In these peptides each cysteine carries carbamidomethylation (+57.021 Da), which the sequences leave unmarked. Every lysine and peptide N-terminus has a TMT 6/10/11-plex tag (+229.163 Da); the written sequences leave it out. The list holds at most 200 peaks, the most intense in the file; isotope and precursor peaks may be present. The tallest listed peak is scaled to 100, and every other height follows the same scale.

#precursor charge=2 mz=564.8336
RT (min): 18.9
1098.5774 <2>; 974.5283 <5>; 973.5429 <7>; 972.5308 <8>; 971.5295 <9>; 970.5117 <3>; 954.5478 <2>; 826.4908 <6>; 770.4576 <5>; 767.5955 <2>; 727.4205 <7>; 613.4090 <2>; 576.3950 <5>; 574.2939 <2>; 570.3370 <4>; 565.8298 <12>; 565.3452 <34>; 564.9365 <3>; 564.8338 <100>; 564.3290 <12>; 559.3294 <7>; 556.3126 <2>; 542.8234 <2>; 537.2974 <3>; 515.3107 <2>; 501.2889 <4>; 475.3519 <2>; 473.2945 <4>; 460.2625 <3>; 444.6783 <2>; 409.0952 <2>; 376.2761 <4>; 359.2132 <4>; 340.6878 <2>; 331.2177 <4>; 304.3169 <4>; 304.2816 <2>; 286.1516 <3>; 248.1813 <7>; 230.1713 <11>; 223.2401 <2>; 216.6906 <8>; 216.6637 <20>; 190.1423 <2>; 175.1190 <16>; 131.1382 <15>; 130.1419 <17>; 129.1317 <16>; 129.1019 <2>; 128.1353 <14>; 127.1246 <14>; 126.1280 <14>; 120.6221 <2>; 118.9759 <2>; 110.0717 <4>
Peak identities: {"126.1280": "reporter", "127.1246": "reporter", "128.1353": "reporter", "129.1317": "reporter", "130.1419": "reporter", "131.1382": "reporter", "175.1190": "y1", "230.1713": "intact tag", "286.1516": "y2-NH3", "331.2177": "a1", "359.2132": "b1", "460.2625": "b2", "559.3294": "b3", "564.8338": "precursor^2+", "570.3370": "y5", "727.4205": "b5", "770.4576": "y7", "826.4908": "b6", "954.5478": "b7"}
Best match: ETVPAVQR
Match probability: 0.98
Mods: only the fixed ones
Calculated mass: 1127.6502 Da
Intensity explained: 58%
Backbone bonds with an ion: 6 of 7
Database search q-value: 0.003
Species: Rattus norvegicus
Measured neutral mass: 1127.653 Da

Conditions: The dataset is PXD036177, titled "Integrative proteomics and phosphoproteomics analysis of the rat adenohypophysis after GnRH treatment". Biological source: Rattus norvegicus. Digestion protease: trypsin. Acquired on Q Exactive HF with HCD.